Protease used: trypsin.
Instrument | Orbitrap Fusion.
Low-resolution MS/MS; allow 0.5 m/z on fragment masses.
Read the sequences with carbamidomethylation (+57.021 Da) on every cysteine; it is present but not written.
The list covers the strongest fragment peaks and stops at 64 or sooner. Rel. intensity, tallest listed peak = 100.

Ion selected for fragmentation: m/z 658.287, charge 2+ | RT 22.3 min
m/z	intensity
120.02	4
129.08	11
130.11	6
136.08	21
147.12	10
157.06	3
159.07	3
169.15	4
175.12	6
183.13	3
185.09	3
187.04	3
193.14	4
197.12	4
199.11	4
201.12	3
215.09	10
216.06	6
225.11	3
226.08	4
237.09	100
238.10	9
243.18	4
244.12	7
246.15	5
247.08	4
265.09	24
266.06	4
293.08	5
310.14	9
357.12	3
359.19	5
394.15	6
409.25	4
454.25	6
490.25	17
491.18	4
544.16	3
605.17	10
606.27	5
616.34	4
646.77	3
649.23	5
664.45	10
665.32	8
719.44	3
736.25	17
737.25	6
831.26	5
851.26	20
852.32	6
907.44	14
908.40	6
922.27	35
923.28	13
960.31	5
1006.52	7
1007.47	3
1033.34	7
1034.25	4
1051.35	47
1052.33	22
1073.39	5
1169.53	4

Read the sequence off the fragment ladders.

Given a precursor m/z of 658.287 and a charge of 2+, the neutral mass equals 1314.559 Da.

y series (read from the C-terminus; start 19.018, water plus a proton):
y1 175.12: +156.10 = R
y2 246.15: +71.03 = A
y3 359.19: +113.04 = L/I
y4 490.25: +131.06 = M
y5 605.17: +114.92 = D
y6 736.25: +131.08 = M
y7 851.26: +115.01 = D
y8 922.27: +71.01 = A
y9 1051.35: +129.08 = E
Intact peptide (MH+) less the final y ion: 264.22 = maybe T + Y; order not shown

Here is the b series, read from the N-terminus and starting from a proton (1.007):
b2 265.09: +264.08 = maybe T + Y; order not shown
b3 394.15: +129.06 = E

So far the sequence reads [264.08 Da]EADMDMLAR, with masses in place of the unread parts. L = Leu or Ile.

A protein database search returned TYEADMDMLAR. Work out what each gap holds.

264.08 Da is TY, whose residues add up to 264.111.
Total: 1314.558 Da calculated, 1314.559 Da from the precursor.

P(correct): 0.99
Interpreted peaks: 175.12: y1+ | 246.15: y2+ | 359.19: y3+ | 490.25: y4+ | 605.17: y5+ | 736.25: y6+ | 851.26: y7+ | 922.27: y8+ | 1051.35: y9+ | 265.09: b2+ | 394.15: b3+ | 157.06: y1-H2O+ | 1033.34: y9-H2O+ | 237.09: a2+ | 649.23: prec-H2O++ | 136.08: immonium Y | 491.18: y4+ isotope | 606.27: y5+ isotope | 737.25: y6+ isotope | 852.32: y7+ isotope | 923.28: y8+ isotope